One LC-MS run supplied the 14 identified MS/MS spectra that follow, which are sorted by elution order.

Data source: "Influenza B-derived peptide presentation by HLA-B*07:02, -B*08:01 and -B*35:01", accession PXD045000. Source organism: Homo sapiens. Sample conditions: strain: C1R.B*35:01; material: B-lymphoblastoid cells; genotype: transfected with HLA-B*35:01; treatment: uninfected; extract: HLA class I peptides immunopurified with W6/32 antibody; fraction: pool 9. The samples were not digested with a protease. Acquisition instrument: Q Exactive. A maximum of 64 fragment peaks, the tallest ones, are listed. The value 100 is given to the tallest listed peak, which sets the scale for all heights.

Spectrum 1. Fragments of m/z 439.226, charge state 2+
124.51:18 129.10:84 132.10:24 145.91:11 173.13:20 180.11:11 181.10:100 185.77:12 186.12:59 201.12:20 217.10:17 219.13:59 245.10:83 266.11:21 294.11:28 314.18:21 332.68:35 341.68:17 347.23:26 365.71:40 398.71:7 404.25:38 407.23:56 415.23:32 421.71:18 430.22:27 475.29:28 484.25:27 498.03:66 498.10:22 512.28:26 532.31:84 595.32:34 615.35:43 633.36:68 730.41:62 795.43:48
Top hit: M(ox)PTGAGKSL
Confidence: 99%
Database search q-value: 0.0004
Peak identities: 132.10 y1, 181.10 b2-CH4SO, 186.12 int GK, 201.12 y2-H2O, 217.10 a2, 219.13 y2, 245.10 b2, 314.18 int GAGK, 347.23 y3, 365.71 y8++, 404.25 y4, 407.23 p-CH4SO++, 430.22 p-H2O++, 475.29 y5, 512.28 int PTGAGK, 532.31 y6, 595.32 b7-CH4SO, 615.35 y7-H2O, 633.36 y7, 730.41 y8

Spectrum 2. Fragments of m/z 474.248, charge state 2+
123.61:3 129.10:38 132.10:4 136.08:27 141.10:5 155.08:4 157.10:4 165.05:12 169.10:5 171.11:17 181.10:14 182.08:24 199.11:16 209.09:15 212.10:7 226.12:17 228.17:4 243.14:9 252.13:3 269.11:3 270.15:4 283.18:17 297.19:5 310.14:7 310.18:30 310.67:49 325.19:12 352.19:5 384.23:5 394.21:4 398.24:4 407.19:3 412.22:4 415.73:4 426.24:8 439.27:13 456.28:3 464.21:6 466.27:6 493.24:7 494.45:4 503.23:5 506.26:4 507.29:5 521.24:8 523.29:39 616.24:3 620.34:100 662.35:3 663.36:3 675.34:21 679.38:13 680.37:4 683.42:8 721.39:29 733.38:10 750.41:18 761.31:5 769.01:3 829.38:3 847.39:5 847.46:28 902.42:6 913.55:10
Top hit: EPTPGGVKY
Confidence: 99%
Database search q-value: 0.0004
Peak identities: 129.10 int GV-CO, 136.08 immonium Y, 155.08 int PG, 157.10 int GV, 182.08 y1, 199.11 a2, 209.09 b2-H2O, 212.10 int PGG, 228.17 int VK, 310.14 b3-H2O, 310.18 y2, 310.67 y6++, 352.19 y7-H2O++, 439.27 int PGGVK, 464.21 b5-H2O, 466.27 y4, 506.26 y5-NH3, 521.24 b6-H2O, 523.29 y5, 620.34 y6, 721.39 y7
Probable second peptide in the scan: TPAGVVNKY (2+, m/z 474.76): 270.15 b3, 426.24 b5, 679.38 y6, 750.41 y7, 847.46 y8

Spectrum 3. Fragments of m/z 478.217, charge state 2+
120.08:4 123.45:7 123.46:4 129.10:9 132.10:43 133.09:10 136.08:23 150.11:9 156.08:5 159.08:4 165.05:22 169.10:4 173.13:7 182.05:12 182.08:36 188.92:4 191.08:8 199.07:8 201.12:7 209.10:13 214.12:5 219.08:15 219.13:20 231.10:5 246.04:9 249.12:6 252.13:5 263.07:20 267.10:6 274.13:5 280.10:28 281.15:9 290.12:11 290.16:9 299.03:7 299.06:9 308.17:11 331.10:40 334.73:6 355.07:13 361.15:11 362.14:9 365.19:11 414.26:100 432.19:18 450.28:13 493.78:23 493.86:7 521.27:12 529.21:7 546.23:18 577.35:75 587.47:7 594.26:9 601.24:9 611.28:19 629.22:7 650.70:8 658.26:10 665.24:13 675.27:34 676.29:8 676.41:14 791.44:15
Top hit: M(ox)AAAANEVY
Confidence: 99%
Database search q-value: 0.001
Peak identities: 136.08 immonium Y, 182.08 y1, 191.08 a2, 214.12 int AAA, 219.08 b2, 281.15 y2, 290.12 b3, 361.15 b4, 432.19 b5, 529.21 b6-NH3, 546.23 b6, 611.28 b7-CH4SO, 675.27 b7

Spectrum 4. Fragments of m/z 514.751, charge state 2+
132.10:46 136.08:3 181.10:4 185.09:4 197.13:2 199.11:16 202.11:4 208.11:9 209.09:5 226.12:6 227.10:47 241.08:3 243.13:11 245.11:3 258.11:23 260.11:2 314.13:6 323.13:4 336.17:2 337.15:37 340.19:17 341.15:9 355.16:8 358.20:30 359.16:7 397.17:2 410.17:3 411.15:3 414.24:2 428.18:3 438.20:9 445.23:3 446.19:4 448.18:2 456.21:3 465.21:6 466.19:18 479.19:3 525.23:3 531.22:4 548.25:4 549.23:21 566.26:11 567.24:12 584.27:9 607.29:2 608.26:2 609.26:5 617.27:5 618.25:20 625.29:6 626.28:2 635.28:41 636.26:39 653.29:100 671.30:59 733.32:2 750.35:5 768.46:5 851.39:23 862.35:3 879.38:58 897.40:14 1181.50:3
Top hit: QPQETSPEL
Confidence: 99%
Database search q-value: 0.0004
Peak identities: 132.10 y1, 185.09 int SP, 199.11 int PE-CO, 208.11 b2-H2O, 209.09 b2-NH3, 226.12 b2, 227.10 int PE, 243.13 y2-H2O, 258.11 int QE, 314.13 int SPE, 336.17 b3-H2O, 337.15 b3-NH3, 340.19 y3-H2O, 341.15 int QET-H2O, 355.16 int PQE, 358.20 y3, 359.16 int QET, 445.23 y4, 446.19 int QETS, 456.21 int PQET, 465.21 b4-H2O, 466.19 b4-NH3, 566.26 b5-H2O, 567.24 b5-NH3, 584.27 b5, 653.29 b6-H2O, 671.30 b6, 879.38 b8-H2O, 897.40 b8

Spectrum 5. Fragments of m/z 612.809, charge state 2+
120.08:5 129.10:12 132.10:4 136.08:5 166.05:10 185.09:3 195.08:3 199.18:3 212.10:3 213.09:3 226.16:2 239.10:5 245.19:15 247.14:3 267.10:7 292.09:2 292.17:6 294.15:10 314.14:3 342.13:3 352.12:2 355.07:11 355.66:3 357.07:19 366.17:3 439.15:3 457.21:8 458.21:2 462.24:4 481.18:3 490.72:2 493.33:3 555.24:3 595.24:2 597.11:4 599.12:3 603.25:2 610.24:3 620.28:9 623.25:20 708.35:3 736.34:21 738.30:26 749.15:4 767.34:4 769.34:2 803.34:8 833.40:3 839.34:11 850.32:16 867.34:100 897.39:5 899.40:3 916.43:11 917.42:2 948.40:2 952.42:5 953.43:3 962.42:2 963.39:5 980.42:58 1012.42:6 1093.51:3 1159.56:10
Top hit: M(ox)PHNNQEIIL
Confidence: 99%
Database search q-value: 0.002
Peak identities: 132.10 y1, 245.19 y2, 490.72 b8++, 610.24 b5, 738.30 b6, 803.34 b7-CH4SO, 839.34 a7, 850.32 b7-NH3, 867.34 b7, 916.43 b8-CH4SO, 962.42 b8-H2O, 963.39 b8-NH3, 980.42 b8, 1093.51 b9

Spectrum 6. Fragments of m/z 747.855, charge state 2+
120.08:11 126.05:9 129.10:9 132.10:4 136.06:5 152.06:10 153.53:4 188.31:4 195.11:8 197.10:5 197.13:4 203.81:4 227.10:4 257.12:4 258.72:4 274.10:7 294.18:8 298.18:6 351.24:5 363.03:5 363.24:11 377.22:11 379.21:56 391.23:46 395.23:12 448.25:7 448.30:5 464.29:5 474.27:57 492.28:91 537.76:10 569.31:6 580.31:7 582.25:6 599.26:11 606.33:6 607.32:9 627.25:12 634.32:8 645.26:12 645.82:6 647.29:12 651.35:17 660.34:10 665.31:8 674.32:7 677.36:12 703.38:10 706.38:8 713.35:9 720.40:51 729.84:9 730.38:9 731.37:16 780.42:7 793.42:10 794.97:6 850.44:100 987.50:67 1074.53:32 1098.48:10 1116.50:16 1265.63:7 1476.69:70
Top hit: EGSFSHGSVIDGRF
Confidence: 99%
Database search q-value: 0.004
Peak identities: 120.08 immonium F, 379.21 y3, 537.76 y10++, 607.32 y5, 627.25 b6-H2O, 645.26 b6, 645.82 y12-H2O++, 665.31 b13++, 674.32 y13-H2O++, 706.38 y6, 793.42 y7, 850.44 y8, 987.50 y9, 1074.53 y10, 1098.48 b11-H2O, 1116.50 b11

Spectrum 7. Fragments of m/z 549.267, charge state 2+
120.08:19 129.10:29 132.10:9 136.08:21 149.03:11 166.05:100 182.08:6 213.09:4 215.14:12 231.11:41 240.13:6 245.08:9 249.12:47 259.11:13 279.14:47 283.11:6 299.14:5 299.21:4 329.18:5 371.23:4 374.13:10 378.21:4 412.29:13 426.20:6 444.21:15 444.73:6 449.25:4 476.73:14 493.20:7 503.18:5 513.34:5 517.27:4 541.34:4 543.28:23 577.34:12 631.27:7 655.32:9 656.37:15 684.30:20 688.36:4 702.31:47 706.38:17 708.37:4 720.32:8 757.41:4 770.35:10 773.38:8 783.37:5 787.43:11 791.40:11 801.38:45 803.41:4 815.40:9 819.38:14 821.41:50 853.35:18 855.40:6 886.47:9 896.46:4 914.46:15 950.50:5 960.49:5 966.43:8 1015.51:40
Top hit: EFDEKAVLM(ox)
Confidence: 99%
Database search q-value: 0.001
Peak identities: 166.05 y1, 215.14 y2-CH4SO, 245.08 int DE, 249.12 a2, 259.11 b2-H2O, 279.14 y2, 299.21 int KAV, 329.18 int EKA, 374.13 b3-H2O, 378.21 y3, 412.29 int KAVL, 444.21 int DEKA, 449.25 y4, 503.18 b4-H2O, 513.34 y5-CH4SO, 517.27 p-CH4SO++, 577.34 y5, 631.27 b5-H2O, 688.36 y6-H2O, 702.31 b6-H2O, 706.38 y6, 720.32 b6, 757.41 y7-CH4SO, 801.38 b7-H2O, 819.38 b7, 821.41 y7, 914.46 b8-H2O

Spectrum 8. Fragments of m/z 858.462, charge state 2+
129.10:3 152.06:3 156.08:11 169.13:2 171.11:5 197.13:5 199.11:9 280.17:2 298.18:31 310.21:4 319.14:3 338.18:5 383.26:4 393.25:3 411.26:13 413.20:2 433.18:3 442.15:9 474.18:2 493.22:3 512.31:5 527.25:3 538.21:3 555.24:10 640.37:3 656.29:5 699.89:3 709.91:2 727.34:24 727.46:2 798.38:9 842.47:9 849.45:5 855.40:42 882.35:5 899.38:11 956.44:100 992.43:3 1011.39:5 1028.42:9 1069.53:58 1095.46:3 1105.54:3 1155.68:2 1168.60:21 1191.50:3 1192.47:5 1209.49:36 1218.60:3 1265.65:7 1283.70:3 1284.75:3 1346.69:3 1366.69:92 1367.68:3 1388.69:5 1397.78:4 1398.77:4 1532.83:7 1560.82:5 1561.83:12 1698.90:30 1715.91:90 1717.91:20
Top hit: ESKRLIDLSIQNYH
Confidence: 90%
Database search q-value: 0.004
Peak identities: 156.08 y1, 319.14 y2, 433.18 y3, 727.46 b6, 842.47 b7, 849.45 p-H2O++, 1155.68 b10, 1397.78 b12, 1560.82 b13, 1715.91 p

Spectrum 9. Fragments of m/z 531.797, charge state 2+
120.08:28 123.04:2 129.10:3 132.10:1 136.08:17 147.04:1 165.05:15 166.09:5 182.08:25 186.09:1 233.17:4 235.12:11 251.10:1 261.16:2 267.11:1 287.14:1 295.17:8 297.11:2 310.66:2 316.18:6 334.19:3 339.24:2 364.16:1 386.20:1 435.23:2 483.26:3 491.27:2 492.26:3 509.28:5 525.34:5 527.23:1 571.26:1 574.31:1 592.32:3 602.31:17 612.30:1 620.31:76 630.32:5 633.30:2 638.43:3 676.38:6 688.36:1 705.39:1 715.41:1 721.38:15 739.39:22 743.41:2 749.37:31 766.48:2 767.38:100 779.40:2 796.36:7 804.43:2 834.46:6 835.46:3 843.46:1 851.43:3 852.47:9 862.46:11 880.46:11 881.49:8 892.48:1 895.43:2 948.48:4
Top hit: KPISVLQDY
Confidence: 90%
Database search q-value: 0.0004
Peak identities: 136.08 immonium Y, 182.08 y1, 297.11 y2, 339.24 b3, 525.34 b5, 638.43 b6, 766.48 b7
Probable second peptide in the scan: HPVTGQFLY (2+, m/z 531.28): 235.12 b2, 295.17 y2, 334.19 b3, 435.23 b4, 492.26 b5, 620.31 b6, 767.38 b7, 880.46 b8

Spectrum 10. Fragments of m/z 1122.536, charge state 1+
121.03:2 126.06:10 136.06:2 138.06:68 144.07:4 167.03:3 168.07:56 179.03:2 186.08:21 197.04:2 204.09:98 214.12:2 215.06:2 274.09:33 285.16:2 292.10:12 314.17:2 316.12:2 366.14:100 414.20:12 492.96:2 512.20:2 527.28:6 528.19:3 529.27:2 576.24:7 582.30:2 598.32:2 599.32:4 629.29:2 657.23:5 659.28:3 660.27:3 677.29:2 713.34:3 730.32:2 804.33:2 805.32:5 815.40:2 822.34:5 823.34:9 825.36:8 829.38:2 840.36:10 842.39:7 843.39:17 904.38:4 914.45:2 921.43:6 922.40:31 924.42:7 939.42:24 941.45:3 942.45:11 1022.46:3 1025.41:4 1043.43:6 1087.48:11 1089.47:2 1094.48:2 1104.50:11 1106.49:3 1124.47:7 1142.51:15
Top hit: NVAEIADEVY
Confidence: 90%
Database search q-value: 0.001
Peak identities: 214.12 b2, 285.16 b3, 414.20 b4, 527.28 b5, 598.32 b6, 713.34 b7, 825.36 b8-NH3, 842.39 b8, 924.42 b9-NH3, 941.45 b9

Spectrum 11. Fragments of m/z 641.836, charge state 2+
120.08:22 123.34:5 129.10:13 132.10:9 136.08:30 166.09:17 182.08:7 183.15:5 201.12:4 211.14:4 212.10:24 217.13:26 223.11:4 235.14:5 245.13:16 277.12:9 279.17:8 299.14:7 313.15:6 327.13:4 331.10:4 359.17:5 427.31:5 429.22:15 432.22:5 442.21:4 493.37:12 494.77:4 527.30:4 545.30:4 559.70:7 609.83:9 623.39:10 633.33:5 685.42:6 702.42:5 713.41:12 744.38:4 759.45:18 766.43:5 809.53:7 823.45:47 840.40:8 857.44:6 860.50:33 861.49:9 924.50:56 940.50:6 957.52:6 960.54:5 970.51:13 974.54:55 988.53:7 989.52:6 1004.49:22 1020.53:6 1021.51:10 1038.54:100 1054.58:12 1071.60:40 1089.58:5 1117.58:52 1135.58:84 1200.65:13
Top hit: FPNTGARIM(ox)LF
Confidence: 99%
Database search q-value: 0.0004
Peak identities: 166.09 y1, 212.10 int PN, 217.13 a2, 245.13 b2, 279.17 y2, 313.15 int PNT, 359.17 b3, 442.21 b4-H2O, 609.83 p-CH4SO++, 633.33 p-NH3++, 744.38 b7, 759.45 y7-CH4SO, 766.43 y6, 823.45 y7, 860.50 y8-CH4SO, 924.50 y8, 940.50 b9-CH4SO, 974.54 y9-CH4SO, 1004.49 b9, 1020.53 y9-H2O, 1021.51 y9-NH3, 1038.54 y9, 1071.60 y10-CH4SO, 1089.58 a10, 1117.58 b10

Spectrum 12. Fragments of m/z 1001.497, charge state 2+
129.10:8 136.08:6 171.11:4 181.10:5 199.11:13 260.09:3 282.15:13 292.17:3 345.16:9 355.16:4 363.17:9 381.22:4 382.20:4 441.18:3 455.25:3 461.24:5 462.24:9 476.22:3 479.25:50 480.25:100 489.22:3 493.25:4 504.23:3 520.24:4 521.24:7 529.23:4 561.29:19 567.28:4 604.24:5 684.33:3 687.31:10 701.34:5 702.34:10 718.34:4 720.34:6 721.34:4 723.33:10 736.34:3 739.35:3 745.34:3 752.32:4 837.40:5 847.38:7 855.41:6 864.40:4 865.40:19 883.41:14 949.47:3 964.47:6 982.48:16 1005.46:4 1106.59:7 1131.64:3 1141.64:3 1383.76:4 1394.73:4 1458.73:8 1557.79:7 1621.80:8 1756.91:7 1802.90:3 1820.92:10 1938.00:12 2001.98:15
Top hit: DEM(ox)NIEIIRNTLYKAY
Confidence: 90%
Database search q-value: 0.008
Peak identities: 136.08 immonium Y, 381.22 y3, 855.41 y7-NH3, 1141.64 y9, 1383.76 y11, 1394.73 b12-CH4SO, 1458.73 b12, 1557.79 b13-CH4SO, 1621.80 b13, 1756.91 b15-CH4SO, 1802.90 b15-H2O, 1820.92 b15, 2001.98 p

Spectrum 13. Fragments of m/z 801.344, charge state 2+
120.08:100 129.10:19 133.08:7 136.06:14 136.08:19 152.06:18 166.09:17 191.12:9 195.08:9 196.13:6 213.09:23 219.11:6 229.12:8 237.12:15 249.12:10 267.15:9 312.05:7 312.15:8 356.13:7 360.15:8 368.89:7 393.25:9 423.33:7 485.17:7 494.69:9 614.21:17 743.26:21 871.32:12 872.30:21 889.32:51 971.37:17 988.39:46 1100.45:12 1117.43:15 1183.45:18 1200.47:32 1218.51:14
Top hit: QPM(ox)EEEEVETFAF
Confidence: 99%
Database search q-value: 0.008
Peak identities: 166.09 y1, 219.11 y2-H2O, 229.12 int EV, 237.12 y2, 249.12 int TF, 356.13 b3-NH3, 485.17 b4-NH3, 614.21 b5-NH3, 743.26 b6-NH3, 872.30 b7-NH3, 889.32 b7, 988.39 b8, 1117.43 b9, 1200.47 b10-H2O

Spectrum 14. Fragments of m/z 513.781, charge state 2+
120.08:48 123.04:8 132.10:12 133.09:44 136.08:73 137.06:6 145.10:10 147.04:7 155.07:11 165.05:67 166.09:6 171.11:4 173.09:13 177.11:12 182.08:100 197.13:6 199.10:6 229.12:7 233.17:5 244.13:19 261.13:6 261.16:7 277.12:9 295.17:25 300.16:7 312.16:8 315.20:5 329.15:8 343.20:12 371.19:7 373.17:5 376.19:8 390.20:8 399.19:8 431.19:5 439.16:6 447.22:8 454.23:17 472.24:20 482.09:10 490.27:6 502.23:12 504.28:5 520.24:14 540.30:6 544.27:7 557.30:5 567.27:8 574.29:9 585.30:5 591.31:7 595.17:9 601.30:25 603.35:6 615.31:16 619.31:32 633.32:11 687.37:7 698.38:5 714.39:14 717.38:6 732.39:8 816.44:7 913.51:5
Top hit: TAAVEFLLY
Confidence: 99%
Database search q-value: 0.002
Peak identities: 136.08 immonium Y, 145.10 a2, 171.11 int AV, 173.09 b2, 182.08 y1, 229.12 int VE, 233.17 int FL-CO, 244.13 b3, 261.16 int FL, 277.12 int EF, 295.17 y2, 315.20 a4, 343.20 b4, 371.19 int AAVE, 376.19 int VEF, 390.20 int EFL, 447.22 int AVEF, 454.23 b5-H2O, 472.24 b5, 591.31 a6, 601.30 b6-H2O, 619.31 b6, 714.39 b7-H2O, 732.39 b7